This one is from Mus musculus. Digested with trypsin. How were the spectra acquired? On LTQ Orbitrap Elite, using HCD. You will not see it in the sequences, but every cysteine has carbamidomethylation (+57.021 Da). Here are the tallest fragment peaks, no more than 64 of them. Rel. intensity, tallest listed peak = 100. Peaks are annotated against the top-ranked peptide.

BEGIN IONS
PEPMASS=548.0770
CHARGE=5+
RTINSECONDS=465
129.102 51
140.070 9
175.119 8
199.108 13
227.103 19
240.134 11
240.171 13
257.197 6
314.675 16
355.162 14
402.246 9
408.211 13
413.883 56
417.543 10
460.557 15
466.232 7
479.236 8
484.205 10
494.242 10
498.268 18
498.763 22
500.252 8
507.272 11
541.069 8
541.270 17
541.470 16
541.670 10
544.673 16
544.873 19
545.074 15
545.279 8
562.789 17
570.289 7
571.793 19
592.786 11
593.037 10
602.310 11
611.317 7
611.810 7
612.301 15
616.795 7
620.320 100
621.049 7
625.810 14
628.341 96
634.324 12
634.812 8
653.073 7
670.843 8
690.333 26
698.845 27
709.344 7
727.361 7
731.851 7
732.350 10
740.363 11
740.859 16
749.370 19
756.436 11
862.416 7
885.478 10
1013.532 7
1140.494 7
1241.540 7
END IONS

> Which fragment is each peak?
175.119: y1; 402.246: y3; 628.341: y5; 314.675: y5^2; 756.436: y6; 885.478: y7; 1013.532: y8; 507.272: y8^2; 571.793: y9^2; 620.320: y10^2; 413.883: y10^3; 670.843: y11^2; 709.344: y17^3; 257.197: b2; 129.102: b2^2; 570.289: b9^2; 634.324: b10^2; 698.845: b11^2; 466.232: b11^3; 749.370: b12^2; 862.416: b14^2; 611.317: y5-NH3; 498.268: y8-H2O^2; 498.763: y8-NH3^2; 562.789: y9-H2O^2; 611.810: y10-NH3^2; 240.171: b2-NH3; 625.810: b10-NH3^2; 690.333: b11-NH3^2; 740.363: b12-H2O^2; 740.859: b12-NH3^2; 544.673: p-NH3^5; 199.108: int TP; 227.103: int PE; 355.162: int PEQ; 484.205: int PEQE; 612.301: int PEQEK; 544.873: p-NH3^5 13C; 545.074: p-NH3^5 13C2; 545.279: p-NH3^5 13C3

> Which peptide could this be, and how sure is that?
KKPEQENREQETPEQEKPEVQR
Conf.: high

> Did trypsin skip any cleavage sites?
Cleavage was missed after K1 and R8, for a total of 2.

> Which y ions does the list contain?
y1, y3, y5, y6, y7, y8, y9, y10, y11 and y17.

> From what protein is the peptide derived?
H2B.W histone 2 (H2bw2, Q9DAB5), residues 90 to 111.

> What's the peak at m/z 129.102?
m/z 129.102, ion b2^2, the first 2 residues (KK), charge 2+.